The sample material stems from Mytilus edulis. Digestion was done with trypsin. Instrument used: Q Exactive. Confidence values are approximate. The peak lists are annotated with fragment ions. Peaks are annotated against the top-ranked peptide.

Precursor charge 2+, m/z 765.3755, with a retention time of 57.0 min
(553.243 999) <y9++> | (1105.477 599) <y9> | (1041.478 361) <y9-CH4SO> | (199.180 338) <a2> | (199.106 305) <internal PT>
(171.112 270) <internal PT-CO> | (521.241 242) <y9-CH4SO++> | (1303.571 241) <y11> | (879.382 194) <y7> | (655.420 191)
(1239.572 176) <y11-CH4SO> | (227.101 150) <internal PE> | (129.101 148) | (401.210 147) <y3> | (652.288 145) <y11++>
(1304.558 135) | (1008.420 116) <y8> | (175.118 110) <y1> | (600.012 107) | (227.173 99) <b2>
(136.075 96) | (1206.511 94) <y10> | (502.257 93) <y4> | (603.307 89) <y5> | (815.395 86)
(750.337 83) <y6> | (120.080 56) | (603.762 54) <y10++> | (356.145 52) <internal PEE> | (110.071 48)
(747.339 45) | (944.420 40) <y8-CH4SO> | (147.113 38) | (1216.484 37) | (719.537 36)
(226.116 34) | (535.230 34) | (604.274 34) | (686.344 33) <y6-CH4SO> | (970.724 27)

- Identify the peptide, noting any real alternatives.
  LIPTPEEM[Oxidation]TTPER
ID confidence: very high

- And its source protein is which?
  Uncharacterized protein (MEDL_37402, A0A8S3SRC3), residues 88 to 100.

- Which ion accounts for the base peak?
  For m/z 553.243, the assignment is y9++: the last 9 residues (PEEMTTPER), charge 2+.

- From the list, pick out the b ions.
  b2.